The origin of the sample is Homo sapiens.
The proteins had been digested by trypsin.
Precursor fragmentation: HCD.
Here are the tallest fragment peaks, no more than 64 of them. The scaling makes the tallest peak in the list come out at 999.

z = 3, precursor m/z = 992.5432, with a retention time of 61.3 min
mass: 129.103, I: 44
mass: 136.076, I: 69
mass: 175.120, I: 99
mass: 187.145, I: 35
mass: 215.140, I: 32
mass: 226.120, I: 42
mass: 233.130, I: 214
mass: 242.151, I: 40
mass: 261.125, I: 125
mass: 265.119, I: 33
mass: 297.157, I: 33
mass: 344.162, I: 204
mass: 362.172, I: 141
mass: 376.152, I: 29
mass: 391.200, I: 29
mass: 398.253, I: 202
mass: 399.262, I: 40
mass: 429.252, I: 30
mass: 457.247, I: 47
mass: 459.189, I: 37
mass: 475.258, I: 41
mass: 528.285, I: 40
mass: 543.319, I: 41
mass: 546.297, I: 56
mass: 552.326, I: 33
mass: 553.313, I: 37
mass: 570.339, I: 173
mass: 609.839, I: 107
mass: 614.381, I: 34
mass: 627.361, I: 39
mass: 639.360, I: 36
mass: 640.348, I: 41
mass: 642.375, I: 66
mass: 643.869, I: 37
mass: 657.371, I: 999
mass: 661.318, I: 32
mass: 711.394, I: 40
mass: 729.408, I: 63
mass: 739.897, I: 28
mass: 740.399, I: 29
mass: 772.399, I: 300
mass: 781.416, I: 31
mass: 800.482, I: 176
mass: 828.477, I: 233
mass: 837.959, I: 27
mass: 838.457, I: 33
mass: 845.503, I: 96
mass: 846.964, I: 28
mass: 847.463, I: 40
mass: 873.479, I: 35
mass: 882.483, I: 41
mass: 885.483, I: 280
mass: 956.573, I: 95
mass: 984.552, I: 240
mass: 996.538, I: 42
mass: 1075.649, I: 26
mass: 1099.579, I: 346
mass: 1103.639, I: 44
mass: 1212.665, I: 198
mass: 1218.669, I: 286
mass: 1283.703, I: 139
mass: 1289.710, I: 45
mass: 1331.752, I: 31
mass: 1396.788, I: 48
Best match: IQRPFSVKFDPYTLAIDVLDSPQAVR [0.99]
Chemical formula: C137H215N35O39; Monoisotopic mass: 2974.5916 Da; Explained intensity: 92%; Bonds covered: 19 of 25; Observed mass: 2974.608 Da
Fragment ions:
mass: 129.103, I: 44, label: none
mass: 136.076, I: 69, label: imm. Y
mass: 175.120, I: 99, label: y1
mass: 187.145, I: 35, label: internal-TL-CO
mass: 215.140, I: 32, label: internal-TL
mass: 226.120, I: 42, label: internal-PQ
mass: 233.130, I: 214, label: internal-PY-CO
mass: 242.151, I: 40, label: b2
mass: 261.125, I: 125, label: internal-PY
mass: 265.119, I: 33, label: internal-YT
mass: 297.157, I: 33, label: internal-PQA
mass: 344.162, I: 204, label: internal-PYT-H2O
mass: 362.172, I: 141, label: internal-PYT
mass: 376.152, I: 29, label: internal-DPY
mass: 391.200, I: 29, label: internal-KFD
mass: 398.253, I: 202, label: b3
mass: 399.262, I: 40, label: internal-TLAI
mass: 429.252, I: 30, label: none
mass: 457.247, I: 47, label: none
mass: 459.189, I: 37, label: none
mass: 475.258, I: 41, label: internal-PYTL
mass: 528.285, I: 40, label: none
mass: 543.319, I: 41, label: b9-H2O^2+
mass: 546.297, I: 56, label: internal-PYTLA
mass: 552.326, I: 33, label: b9^2+
mass: 553.313, I: 37, label: y5-NH3
mass: 570.339, I: 173, label: y5
mass: 609.839, I: 107, label: b10^2+
mass: 614.381, I: 34, label: a5
mass: 627.361, I: 39, label: none
mass: 639.360, I: 36, label: y6-H2O
mass: 640.348, I: 41, label: y6-NH3
mass: 642.375, I: 66, label: b5
mass: 643.869, I: 37, label: none
mass: 657.371, I: 999, label: y6
mass: 661.318, I: 32, label: none
mass: 711.394, I: 40, label: b6-H2O
mass: 729.408, I: 63, label: b6
mass: 739.897, I: 28, label: b12^2+
mass: 740.399, I: 29, label: b12^2+ M+1
mass: 772.399, I: 300, label: y7
mass: 781.416, I: 31, label: b13-H2O^2+
mass: 800.482, I: 176, label: a7
mass: 828.477, I: 233, label: b7
mass: 837.959, I: 27, label: b14-H2O^2+
mass: 838.457, I: 33, label: b14-NH3^2+
mass: 845.503, I: 96, label: none
mass: 846.964, I: 28, label: b14^2+
mass: 847.463, I: 40, label: b14^2+ M+1
mass: 873.479, I: 35, label: b15-H2O^2+
mass: 882.483, I: 41, label: b15^2+
mass: 885.483, I: 280, label: y8
mass: 956.573, I: 95, label: b8
mass: 984.552, I: 240, label: y9
mass: 996.538, I: 42, label: b17^2+
mass: 1075.649, I: 26, label: a9
mass: 1099.579, I: 346, label: y10
mass: 1103.639, I: 44, label: b9
mass: 1212.665, I: 198, label: y11
mass: 1218.669, I: 286, label: b10
mass: 1283.703, I: 139, label: y12
mass: 1289.710, I: 45, label: none
mass: 1331.752, I: 31, label: none
mass: 1396.788, I: 48, label: y13